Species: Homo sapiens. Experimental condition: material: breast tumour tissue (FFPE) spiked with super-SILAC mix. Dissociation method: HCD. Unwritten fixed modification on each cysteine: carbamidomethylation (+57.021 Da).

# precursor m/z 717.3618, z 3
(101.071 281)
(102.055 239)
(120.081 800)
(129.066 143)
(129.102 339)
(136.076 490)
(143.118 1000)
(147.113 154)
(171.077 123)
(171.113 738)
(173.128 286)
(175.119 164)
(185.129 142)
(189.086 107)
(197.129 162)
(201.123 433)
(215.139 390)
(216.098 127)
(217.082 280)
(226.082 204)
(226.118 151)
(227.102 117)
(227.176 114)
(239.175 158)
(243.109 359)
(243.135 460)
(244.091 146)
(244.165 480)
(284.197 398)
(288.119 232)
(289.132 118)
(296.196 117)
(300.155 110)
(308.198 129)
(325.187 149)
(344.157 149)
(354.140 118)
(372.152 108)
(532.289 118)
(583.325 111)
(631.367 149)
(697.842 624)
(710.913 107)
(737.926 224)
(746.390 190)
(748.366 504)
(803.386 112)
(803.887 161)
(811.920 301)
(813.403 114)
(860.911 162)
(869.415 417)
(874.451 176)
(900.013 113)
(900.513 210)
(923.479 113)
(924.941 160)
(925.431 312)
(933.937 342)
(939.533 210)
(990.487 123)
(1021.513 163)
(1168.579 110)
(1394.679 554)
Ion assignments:
- y1+ +K, 147.113
- y2+ +P, 244.165
- y4+ +CK, 532.289
- y6+ +DV, 746.390
- y7+ +Q, 874.451
- y8+ +F, 1021.513
- y9+ +F, 1168.579
- y11+ +PE, 1394.679
- y11++, 697.842
- y12++ +T, 748.366
- y14++ +NQ, 869.415
- y15++ +E, 933.937
- y16++ +L, 990.487
- b2+ +GL, 171.113
- b3+ +L, 284.197
- y1-H2O+, 129.102
- y13-H2O++, 803.386
- y13-NH3++, 803.887
- y14-NH3++, 860.911
- y15-H2O++, 924.941
- y15-NH3++, 925.431
- a2+, 143.118
- int. LE-CO, 215.139
- int. EN-CO, 216.098
- int. EN-H2O, 226.082
- int. PE, 227.102
- int. LL, 227.176
- int. NQ, 243.109
- int. LE, 243.135
- int. EN, 244.091
- int. CK, 289.132
- int. NQT, 344.157
- int. ENQ-H2O, 354.140
- int. ENQ, 372.152
- Imm-Q, 101.071
- Imm-E, 102.055
- Imm-F, 120.081
Peptide call: GLLENQTPEFFQDVCKPK (99%)
PTMs: only the fixed ones | Formula: C96H148N24O30S | Error: +5.7 ppm | Intensity explained: 69% | Cleavages seen: 12 of 17